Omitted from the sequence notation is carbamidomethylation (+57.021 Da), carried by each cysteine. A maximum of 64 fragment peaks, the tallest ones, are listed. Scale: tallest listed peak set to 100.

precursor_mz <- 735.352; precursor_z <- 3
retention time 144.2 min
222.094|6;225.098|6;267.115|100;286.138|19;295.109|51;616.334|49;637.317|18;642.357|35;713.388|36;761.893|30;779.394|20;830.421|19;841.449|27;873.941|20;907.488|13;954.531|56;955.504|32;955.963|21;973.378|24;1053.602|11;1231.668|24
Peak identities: 267.115 -> a2, 295.109 -> b2, 616.334 -> y11^2, 761.893 -> y14^2, 973.378 -> b8, 1231.668 -> y11, 873.941 -> y16^2, 779.394 -> y6, 830.421 -> y15^2, 637.317 -> y17^3, 907.488 -> y7, 225.098 -> int(SH)
Candidate sequences:
  MYYSHSGFPGGIKEINFEK (fairly high)
Formula: C102H146N24O29S; Monoisotopic mass: 2203.0408 Da; Matched intensity: 61%; Backbone bonds with an ion: 7 of 18; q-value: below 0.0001; Source protein: Large ribosomal subunit protein uL13 (rplM, Q88N97); Taxon: Pseudomonas putida; Neutral mass: 2203.034 Da; Order not fixed by the main ion series: M1-Y2, S6-F8, P9-I12, E14-K19

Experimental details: The sample was taken from Pseudomonas putida KT2440. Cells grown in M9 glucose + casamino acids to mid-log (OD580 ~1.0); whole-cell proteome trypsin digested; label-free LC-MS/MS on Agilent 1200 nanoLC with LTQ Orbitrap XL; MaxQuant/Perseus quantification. The sample: strain: PaW85 (KT2440 isogenic); material: whole cells; genotype: rluA deletion; medium: M9 glucose + casamino acids; time: mid-log phase. Peptides were produced with trypsin as the protease. The peptides were measured on LTQ Orbitrap XL.